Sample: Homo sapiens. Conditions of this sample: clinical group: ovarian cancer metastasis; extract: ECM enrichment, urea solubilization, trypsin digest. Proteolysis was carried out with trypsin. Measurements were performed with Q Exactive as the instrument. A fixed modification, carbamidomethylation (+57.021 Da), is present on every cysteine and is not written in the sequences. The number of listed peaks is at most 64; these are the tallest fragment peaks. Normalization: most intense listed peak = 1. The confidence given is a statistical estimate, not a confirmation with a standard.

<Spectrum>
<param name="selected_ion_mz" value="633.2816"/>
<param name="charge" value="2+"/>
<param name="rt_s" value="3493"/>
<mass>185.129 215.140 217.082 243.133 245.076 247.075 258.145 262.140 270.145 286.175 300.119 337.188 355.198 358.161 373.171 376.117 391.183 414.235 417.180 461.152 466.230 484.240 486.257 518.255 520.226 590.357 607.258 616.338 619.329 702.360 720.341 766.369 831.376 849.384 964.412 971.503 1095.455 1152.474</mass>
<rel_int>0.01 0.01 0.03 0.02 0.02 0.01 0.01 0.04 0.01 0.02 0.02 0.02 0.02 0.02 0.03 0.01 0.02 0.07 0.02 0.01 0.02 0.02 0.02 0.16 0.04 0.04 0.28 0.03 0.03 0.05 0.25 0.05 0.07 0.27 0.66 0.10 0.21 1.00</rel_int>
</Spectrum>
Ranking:
#1 LGMDELSEEDK: 99%
Modified residues: none; Elemental formula: C51H84N12O23S; Monoisotopic mass: 1264.5493 Da; Share of listed intensity explained: 81%; Bonds covered: 9 of 10; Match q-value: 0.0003; Source protein: ATP synthase F(1) complex subunit beta, mitochondrial (ATP5F1B, P06576); Protein positions: 441-451; Species: Homo sapiens; Order not fixed by the main ion series: D10-K11
Peak assignments: 1152.47 = y10, 964.41 = y8, 607.26 = y5, 849.38 = y7, 720.34 = y6, 1095.46 = y9, 831.38 = y7-H2O, 520.23 = y4, 262.14 = y2, 217.08 = int(SE), 373.17 = y3-H2O, 391.18 = y3, 417.18 = b4, 243.13 = int(EL), 358.16 = int(DEL), 245.08 = int(DE), 376.12 = int(MDE), 247.08 = int(MD), 215.14 = int(EL-CO), 461.15 = int(SEED)